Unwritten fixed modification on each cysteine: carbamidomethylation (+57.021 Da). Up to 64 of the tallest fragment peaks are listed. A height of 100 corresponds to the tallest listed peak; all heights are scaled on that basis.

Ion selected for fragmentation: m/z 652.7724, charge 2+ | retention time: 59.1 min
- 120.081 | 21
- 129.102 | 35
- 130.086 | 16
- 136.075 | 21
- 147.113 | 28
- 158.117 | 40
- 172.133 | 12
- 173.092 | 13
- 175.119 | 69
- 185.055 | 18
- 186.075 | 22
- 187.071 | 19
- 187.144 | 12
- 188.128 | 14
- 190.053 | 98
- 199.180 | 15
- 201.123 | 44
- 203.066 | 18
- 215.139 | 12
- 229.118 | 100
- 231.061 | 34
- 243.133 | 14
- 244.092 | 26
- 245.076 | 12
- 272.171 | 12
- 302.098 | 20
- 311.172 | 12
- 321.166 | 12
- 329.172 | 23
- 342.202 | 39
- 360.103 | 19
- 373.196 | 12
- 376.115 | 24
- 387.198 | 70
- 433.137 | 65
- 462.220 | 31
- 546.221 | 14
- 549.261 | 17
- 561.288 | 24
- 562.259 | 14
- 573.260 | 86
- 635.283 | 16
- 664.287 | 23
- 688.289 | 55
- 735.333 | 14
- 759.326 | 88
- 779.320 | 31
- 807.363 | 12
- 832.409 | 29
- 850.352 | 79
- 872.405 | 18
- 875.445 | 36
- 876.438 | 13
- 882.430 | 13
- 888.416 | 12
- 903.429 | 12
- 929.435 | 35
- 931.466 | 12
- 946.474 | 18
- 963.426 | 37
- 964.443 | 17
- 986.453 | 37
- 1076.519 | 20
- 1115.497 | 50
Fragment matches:
175.119: y1 +R
387.198: y3 +PD
573.260: y5 +GE
688.289: y6 +D
759.326: y7 +A
872.405: y8 +L
929.435: y9 +G
986.453: y10 +G
1115.497: y11 +E
190.053: b1 +[Acetyl]-M[Oxidation]
376.115: b3 +EG
433.137: b4 +G
546.221: b5 +L
244.092: int. EGG
302.098: int. DGE
Best hit: [Acetyl]-M[Oxidation]EGGLADGEPDR (confident, 99%)
Calculated monoisotopic mass: 1303.5350 Da | Precursor mass error: -3.7 ppm | Bond coverage: 9 of 11 | Protein match: Oxysterol-binding protein-related protein 8 (OSBPL8, Q9BZF1) | Precursor neutral mass: 1303.530 Da | Residues whose order the peaks leave open: G8-E9, P10-D11

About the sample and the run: Sample organism: Homo sapiens. The proteins were cleaved with trypsin. Precursor fragmentation: HCD.